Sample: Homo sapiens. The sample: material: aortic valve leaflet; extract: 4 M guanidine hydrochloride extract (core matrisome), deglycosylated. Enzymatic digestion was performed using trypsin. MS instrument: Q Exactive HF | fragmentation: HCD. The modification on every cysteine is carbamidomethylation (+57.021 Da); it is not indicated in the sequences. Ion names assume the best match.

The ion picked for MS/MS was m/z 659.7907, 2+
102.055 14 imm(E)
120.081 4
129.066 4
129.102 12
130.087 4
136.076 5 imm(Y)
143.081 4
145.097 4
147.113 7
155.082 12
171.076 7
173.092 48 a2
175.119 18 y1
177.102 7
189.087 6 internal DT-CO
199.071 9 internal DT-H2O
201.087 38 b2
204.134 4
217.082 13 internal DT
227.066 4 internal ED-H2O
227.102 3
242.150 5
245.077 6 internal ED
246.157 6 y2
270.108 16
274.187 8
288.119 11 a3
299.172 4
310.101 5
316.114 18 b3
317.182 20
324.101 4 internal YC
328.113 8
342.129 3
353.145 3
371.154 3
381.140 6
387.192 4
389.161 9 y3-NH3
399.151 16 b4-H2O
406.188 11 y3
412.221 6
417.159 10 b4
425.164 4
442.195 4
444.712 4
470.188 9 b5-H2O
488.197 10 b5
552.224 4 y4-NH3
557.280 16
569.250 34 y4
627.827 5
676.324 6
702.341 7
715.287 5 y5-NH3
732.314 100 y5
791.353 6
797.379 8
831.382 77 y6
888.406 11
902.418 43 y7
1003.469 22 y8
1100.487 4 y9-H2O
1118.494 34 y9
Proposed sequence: AEDTAVYYCAR
Conf.: very high, 99%
Modified residues: only the fixed ones
Error: +0.7 ppm
Share of listed intensity explained: 72%
Bond coverage: 9 of 10
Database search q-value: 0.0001
Precursor neutral mass: 1317.567 Da